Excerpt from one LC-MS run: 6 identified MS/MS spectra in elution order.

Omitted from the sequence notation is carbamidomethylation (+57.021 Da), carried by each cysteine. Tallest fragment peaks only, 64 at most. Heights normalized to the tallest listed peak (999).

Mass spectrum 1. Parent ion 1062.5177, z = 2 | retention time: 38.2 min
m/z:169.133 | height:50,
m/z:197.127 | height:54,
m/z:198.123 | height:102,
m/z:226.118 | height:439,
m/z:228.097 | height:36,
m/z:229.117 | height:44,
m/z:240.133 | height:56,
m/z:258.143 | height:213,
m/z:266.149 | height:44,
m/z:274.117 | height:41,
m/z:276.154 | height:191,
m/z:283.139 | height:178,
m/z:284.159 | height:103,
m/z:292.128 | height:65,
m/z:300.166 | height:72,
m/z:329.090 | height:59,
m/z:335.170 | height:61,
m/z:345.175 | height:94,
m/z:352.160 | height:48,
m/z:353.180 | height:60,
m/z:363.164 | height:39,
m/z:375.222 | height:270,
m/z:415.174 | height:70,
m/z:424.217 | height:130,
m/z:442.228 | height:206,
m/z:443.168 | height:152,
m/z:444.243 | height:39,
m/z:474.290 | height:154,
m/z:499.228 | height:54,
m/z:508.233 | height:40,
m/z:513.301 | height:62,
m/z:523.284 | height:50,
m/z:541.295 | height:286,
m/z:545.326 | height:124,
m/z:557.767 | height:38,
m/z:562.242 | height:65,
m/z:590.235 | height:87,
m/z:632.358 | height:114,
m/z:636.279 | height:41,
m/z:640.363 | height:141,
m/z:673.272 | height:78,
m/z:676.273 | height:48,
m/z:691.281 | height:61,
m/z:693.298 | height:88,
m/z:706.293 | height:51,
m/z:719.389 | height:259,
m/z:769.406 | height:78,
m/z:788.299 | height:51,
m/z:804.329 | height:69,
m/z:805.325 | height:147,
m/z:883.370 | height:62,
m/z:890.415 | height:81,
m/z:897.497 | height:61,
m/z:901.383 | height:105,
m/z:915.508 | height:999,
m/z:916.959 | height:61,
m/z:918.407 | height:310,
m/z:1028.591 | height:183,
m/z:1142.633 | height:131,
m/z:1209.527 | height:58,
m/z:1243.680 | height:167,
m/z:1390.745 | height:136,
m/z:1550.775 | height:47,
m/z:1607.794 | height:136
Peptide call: SGFPQGCFTNLPVSSAVVEK 0.99
Fragment annotation:
276.154 → y2
375.222 → y3
474.290 → y4
545.326 → y5
632.358 → y6
719.389 → y7
915.508 → y9
1028.591 → y10
1142.633 → y11
1243.680 → y12
1390.745 → y13
1550.775 → y14
1607.794 → y15
916.959 → y17 2+
292.128 → b3
1209.527 → b11
258.143 → y2-H2O
897.497 → y9-H2O
274.117 → b3-H2O
499.228 → b5-H2O
169.133 → int PV-CO
197.127 → int PV
198.123 → int PQ-CO
226.118 → int PQ
229.117 → int VE
266.149 → int PVS-H2O
283.139 → int PQG
284.159 → int PVS
345.175 → int VSSA
363.164 → int FTN
442.228 → int PVSSA
443.168 → int PQGC
541.295 → int PVSSAV
590.235 → int PQGCF
691.281 → int PQGCFT

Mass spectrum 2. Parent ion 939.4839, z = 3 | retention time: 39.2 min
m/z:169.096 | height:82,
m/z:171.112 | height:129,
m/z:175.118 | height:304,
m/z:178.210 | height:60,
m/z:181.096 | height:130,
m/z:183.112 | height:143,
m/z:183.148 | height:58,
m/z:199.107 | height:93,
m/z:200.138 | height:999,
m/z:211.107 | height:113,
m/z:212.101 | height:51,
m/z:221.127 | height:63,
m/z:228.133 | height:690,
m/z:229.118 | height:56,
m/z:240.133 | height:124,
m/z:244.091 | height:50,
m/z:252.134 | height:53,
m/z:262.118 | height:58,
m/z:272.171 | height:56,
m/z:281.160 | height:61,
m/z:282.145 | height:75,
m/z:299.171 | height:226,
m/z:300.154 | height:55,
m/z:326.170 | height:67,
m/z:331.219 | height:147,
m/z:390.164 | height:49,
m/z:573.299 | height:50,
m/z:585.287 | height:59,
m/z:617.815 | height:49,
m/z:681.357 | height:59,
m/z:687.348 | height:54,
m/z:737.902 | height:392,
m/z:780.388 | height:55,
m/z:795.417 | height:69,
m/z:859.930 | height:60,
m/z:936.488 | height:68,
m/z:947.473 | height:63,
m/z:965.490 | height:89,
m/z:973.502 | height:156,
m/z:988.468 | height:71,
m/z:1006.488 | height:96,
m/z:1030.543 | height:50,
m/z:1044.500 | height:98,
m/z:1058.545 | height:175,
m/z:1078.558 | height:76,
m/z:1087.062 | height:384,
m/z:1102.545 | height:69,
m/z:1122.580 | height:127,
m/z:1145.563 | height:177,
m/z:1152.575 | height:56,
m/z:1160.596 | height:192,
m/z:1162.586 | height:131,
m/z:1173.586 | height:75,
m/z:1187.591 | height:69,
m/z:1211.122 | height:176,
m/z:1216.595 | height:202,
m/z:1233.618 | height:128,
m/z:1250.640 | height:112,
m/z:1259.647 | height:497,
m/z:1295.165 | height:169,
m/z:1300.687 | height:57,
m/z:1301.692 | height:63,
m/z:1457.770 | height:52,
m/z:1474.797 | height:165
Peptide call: NIAPTFGGINLEDIKAPESFEIERR 0.99
Fragment annotation:
175.118 → y1
331.219 → y2
936.488 → y7
1162.586 → y9
1233.618 → y10
681.357 → y11 2+
1474.797 → y12
737.902 → y12 2+
795.417 → y13 2+
859.930 → y14 2+
973.502 → y16 2+
1058.545 → y18 2+
1087.062 → y19 2+
1160.596 → y20 2+
1211.122 → y21 2+
1259.647 → y22 2+
1295.165 → y23 2+
228.133 → b2
299.171 → b3
1145.563 → y9-NH3
1216.595 → y10-NH3
1457.770 → y12-NH3
1078.558 → y19-NH3 2+
1250.640 → y22-H2O 2+
211.107 → b2-NH3
281.160 → b3-H2O
282.145 → b3-NH3
200.138 → a2
169.096 → int AP
171.112 → int GI
181.096 → int PT-H2O
199.107 → int PT
229.118 → int DI
262.118 → int FGG
573.299 → int PTFGGI

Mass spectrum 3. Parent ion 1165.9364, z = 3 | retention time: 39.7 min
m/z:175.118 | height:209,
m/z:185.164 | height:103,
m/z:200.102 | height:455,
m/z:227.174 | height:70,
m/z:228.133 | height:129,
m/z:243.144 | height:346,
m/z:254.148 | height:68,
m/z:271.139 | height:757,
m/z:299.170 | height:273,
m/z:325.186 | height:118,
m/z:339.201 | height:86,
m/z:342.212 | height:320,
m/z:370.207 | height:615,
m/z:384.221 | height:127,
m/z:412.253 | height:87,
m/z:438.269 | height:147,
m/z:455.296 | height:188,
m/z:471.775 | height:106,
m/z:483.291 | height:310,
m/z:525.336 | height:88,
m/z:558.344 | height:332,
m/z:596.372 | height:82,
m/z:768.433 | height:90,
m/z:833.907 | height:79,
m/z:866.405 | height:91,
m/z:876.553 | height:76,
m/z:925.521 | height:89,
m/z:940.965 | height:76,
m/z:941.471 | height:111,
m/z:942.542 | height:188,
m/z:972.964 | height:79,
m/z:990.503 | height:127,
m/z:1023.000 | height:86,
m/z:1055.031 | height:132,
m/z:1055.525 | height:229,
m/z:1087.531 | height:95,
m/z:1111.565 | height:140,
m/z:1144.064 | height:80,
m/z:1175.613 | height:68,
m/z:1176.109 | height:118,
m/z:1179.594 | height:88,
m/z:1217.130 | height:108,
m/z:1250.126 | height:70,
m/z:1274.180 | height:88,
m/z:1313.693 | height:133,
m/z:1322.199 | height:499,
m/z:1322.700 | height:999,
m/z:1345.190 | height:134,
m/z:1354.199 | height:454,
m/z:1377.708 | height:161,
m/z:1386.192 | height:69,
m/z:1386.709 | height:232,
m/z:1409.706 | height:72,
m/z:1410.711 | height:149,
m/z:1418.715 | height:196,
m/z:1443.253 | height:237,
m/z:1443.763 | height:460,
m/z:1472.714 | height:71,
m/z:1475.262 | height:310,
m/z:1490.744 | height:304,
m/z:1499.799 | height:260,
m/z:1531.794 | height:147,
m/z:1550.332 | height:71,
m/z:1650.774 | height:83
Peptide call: AAGAVILEPIM(+15.99)KIEVITPEENM(+15.99)GDIVGDLNRR 0.90
Fragment annotation:
175.118 → y1
558.344 → y4
942.542 → y8
471.775 → y8 2+
972.964 → y17 2+
1386.192 → y24 2+
200.102 → b3
271.139 → b4
370.207 → b5
483.291 → b6
596.372 → b7
925.521 → y8-NH3
940.965 → y17-CH4SO 2+
1354.199 → y24-CH4SO 2+
243.144 → a4
342.212 → a5
455.296 → a6
228.133 → int GAV
299.170 → int AGAV
941.471 → y17-CH4SO 2+ 13C

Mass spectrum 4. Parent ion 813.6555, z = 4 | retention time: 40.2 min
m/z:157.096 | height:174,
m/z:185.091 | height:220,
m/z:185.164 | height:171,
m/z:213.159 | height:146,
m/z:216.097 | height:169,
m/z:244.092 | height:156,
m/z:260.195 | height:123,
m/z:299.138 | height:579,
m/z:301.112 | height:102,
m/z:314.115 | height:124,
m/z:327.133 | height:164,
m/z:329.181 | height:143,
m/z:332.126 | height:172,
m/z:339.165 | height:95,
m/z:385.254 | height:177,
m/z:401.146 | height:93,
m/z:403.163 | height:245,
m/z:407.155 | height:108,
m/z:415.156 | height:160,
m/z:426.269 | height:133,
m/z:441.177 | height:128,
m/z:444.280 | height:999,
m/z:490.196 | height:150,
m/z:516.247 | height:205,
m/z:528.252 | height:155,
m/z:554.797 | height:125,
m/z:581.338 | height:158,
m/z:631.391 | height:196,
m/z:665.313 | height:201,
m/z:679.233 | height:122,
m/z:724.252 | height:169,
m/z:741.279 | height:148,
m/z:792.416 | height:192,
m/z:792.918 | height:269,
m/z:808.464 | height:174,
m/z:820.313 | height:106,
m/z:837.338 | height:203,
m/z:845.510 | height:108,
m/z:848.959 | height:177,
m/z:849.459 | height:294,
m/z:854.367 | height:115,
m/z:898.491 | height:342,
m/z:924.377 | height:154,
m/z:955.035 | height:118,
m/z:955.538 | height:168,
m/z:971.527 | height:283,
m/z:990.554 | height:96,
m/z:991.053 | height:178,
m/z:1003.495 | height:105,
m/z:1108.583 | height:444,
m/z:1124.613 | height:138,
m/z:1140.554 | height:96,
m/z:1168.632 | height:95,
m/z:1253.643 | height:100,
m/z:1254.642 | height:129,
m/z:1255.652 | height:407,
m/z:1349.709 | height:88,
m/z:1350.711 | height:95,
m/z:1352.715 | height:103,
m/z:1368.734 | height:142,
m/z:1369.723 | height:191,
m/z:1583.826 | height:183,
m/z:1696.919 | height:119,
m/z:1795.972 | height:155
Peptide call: YYNEGNISPSM(+15.99)AIVLSQLFHYNLHPSIK 0.99
Fragment annotation:
260.195 → y2
444.280 → y4
581.338 → y5
808.464 → y7
971.527 → y8
1108.583 → y9
554.797 → y9 2+
1255.652 → y10
1368.734 → y11
1583.826 → y13
792.416 → y13 2+
1696.919 → y14
848.959 → y14 2+
1795.972 → y15
898.491 → y15 2+
955.035 → y16 2+
990.554 → y17 2+
327.133 → b2
441.177 → b3
741.279 → b6
854.367 → b7
426.269 → y4-H2O
724.252 → b6-NH3
837.338 → b7-NH3
924.377 → b8-NH3
299.138 → a2
157.096 → int SP-CO
185.091 → int SP
185.164 → int IV-CO
213.159 → int IV
216.097 → int SQ
244.092 → int NE
301.112 → int NEG
314.115 → int PSM(+15.99)-H2O
329.181 → int LSQ
332.126 → int PSM(+15.99)
403.163 → int PSM(+15.99)A
407.155 → int YNE
415.156 → int NEGN
516.247 → int PSM(+15.99)AI
528.252 → int HYNL
792.918 → y13 2+ 13C
849.459 → y14 2+ 13C
955.538 → y16 2+ 13C
991.053 → y17 2+ 13C

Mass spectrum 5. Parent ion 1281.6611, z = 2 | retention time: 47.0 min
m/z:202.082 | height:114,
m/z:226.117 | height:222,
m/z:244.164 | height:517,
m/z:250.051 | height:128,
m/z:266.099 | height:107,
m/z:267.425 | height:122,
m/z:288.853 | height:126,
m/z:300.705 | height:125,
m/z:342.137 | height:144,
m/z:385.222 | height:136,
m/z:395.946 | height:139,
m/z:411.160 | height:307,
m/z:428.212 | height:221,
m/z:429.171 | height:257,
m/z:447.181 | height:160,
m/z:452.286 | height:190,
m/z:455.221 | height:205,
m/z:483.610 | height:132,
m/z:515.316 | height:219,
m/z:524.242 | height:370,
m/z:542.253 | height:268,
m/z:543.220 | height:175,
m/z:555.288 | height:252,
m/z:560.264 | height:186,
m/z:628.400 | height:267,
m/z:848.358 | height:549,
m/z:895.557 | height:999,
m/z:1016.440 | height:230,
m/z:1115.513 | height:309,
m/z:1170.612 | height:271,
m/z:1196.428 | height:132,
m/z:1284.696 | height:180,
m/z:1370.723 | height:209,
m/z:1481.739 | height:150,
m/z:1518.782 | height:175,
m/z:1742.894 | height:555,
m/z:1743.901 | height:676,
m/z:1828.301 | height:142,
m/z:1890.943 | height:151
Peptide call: LSSGGSALFPQFSICDPAVIASLPK 0.90
Fragment annotation:
244.164 → y2
515.316 → y5
628.400 → y6
895.557 → y9
1170.612 → y11
1370.723 → y13
1742.894 → y16
560.264 → b7
542.253 → b7-H2O
202.082 → int SGG
452.286 → int PAVIA
1743.901 → y16 13C

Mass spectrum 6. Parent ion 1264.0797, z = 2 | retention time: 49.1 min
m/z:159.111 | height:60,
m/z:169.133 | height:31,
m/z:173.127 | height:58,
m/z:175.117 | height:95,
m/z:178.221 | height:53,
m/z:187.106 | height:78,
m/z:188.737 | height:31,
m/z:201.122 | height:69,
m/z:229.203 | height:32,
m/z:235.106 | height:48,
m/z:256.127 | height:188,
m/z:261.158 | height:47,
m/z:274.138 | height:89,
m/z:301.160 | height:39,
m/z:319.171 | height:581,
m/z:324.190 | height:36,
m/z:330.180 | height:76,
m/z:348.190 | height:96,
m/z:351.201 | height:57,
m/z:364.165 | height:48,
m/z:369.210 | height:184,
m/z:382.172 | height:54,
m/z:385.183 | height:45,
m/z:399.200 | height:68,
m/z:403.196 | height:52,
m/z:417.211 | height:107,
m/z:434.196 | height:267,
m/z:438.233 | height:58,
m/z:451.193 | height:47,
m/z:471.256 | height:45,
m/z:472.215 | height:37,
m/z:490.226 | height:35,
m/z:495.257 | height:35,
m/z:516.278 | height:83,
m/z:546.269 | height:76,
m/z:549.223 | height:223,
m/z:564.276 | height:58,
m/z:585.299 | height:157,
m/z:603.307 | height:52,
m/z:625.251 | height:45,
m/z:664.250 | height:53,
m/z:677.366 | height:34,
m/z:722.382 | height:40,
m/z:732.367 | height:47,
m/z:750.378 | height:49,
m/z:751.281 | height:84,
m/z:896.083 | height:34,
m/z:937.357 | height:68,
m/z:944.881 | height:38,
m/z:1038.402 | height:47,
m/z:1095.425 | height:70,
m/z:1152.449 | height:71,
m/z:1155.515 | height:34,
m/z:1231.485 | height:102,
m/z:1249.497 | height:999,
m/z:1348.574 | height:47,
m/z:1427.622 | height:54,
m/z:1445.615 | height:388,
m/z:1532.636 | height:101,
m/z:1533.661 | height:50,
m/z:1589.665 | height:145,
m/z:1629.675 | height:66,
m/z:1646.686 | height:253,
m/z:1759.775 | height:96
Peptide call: SVSLFSFLGGSPVPGGTWSDDDGSR 0.99
Fragment annotation:
175.117 → y1
319.171 → y3
434.196 → y4
549.223 → y5
664.250 → y6
751.281 → y7
937.357 → y8
1038.402 → y9
1095.425 → y10
1152.449 → y11
1249.497 → y12
625.251 → y12 2+
1348.574 → y13
1445.615 → y14
1532.636 → y15
1589.665 → y16
1646.686 → y17
1759.775 → y18
187.106 → b2
274.138 → b3
301.160 → y3-H2O
1231.485 → y12-H2O
1427.622 → y14-H2O
1629.675 → y17-NH3
256.127 → b3-H2O
369.210 → b4-H2O
516.278 → b5-H2O
603.307 → b6-H2O
750.378 → b7-H2O
159.111 → a2
173.127 → int SL-CO
201.122 → int SL
235.106 → int FS
261.158 → int LF
330.180 → int SLF-H2O
348.190 → int SLF
351.201 → int PVPG
364.165 → int FSF-H2O
382.172 → int FSF
495.257 → int LFSF

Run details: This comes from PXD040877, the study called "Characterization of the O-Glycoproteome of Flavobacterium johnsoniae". Species of origin: Flavobacterium johnsoniae UW101. Conditions of this sample: strain: UW101; material: soluble fraction; extract: SDS-PAGE gel bands, trypsin digest. Protein digestion was performed with trypsin. Source instrument: Orbitrap Fusion Lumos.